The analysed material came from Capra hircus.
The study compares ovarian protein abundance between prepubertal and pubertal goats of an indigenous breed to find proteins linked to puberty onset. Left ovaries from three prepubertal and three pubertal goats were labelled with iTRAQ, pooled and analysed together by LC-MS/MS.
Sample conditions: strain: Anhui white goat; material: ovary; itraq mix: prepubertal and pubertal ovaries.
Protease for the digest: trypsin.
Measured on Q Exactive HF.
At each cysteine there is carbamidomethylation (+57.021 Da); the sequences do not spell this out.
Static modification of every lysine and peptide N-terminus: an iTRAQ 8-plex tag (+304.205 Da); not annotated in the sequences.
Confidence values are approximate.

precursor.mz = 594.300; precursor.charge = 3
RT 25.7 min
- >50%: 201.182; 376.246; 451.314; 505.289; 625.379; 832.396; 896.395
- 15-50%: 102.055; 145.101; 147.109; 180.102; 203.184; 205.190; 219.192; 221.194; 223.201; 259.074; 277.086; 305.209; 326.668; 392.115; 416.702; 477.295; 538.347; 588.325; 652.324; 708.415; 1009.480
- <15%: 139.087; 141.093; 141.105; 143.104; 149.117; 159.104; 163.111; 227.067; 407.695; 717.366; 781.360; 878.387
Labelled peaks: 451.31 y1+, 538.35 y2+, 625.38 y3+, 376.25 b1+, 505.29 b2+, 652.32 b3+, 781.36 b4+, 896.40 b5+, 1009.48 b6+, 708.42 y4-CH4SO+, 588.33 b3-CH4SO+, 717.37 b4-CH4SO+, 832.40 b5-CH4SO+, 878.39 b5-H2O+, 477.30 a2+, 259.07 int. EM[+15.9949]-H2O, 277.09 int. EM[+15.9949], 102.06 immonium E, 305.21 intact tag
Sequences that fit:
1) AEM[+15.9949]EDLM[+15.9949]SSK (near certain, 99%)
Explained intensity: 64% | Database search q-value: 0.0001 | Observed mass: 1779.878 Da